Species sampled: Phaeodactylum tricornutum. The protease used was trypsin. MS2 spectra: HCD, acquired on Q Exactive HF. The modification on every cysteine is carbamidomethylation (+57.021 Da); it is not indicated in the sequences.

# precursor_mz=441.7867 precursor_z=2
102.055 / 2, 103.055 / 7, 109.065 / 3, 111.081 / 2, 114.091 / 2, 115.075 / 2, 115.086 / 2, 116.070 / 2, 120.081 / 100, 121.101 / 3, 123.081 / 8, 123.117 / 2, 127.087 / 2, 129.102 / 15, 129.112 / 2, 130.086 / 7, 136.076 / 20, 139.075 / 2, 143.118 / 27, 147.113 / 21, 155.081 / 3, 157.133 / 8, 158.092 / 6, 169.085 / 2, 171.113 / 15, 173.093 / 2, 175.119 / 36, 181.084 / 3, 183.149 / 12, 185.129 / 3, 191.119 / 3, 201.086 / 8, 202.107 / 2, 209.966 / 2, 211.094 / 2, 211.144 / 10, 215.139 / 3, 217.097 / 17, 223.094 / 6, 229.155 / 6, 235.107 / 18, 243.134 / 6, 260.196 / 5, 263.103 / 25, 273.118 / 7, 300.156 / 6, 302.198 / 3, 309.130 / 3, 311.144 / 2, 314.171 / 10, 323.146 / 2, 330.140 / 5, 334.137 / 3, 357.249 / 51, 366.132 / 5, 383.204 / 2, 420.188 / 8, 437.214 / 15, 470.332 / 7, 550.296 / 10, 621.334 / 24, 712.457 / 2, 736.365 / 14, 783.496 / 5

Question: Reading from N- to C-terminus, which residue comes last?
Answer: That is lysine (K).

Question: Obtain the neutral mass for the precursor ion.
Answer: 881.559 Da, found by subtracting 1.00728 from the m/z and multiplying the difference by 2.

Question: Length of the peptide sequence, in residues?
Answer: Its length is 8 residues.

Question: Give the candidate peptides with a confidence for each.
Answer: VAEIIPLK - 0.99

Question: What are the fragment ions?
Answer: y3 357.249 | a2 143.118 | y1 147.113 | b2 171.113 | y1-H2O 129.102 | internal AEI 314.171 | y1-NH3 130.086 | y4 470.332 | b3 300.156 | y2 260.196 | y7 783.496 | immonium E 102.055 | y6 712.457

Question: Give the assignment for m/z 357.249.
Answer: m/z: 357.249 | Ion: y3 | Description: the last 3 residues (PLK), charge 1+